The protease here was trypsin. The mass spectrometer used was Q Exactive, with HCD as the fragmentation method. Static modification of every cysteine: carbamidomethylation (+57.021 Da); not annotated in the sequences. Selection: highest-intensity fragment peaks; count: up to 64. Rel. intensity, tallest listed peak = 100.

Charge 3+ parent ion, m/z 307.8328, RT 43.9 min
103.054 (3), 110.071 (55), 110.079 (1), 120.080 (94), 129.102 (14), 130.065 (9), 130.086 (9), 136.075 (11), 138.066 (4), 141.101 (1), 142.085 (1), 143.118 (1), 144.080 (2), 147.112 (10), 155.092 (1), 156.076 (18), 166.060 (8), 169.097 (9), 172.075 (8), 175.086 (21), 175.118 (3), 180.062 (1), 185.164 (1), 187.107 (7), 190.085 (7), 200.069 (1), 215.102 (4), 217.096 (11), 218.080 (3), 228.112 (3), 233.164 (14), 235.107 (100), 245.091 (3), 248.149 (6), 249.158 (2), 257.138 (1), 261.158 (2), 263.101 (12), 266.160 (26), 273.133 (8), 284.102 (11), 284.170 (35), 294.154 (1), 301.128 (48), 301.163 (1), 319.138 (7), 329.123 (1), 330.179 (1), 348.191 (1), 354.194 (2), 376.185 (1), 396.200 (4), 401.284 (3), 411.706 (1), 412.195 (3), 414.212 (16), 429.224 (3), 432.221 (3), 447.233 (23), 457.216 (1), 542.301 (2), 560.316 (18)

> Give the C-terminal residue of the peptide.
The residue is lysine (K).

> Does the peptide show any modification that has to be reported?
No reportable modification.

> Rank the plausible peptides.
* VDFIYHK | very high, 99%

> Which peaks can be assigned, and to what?
110.071 H immonium, 120.080 F immonium, 129.102 y1-H2O, 130.086 y1-NH3, 136.075 Y immonium, 147.112 y1, 187.107 a2, 215.102 b2, 266.160 y2-H2O, 284.170 y2, 354.194 y5²⁺, 376.185 internal DFI, 411.706 y6²⁺, 414.212 internal IYH, 429.224 y3-H2O, 447.233 y3, 542.301 y4-H2O, 560.316 y4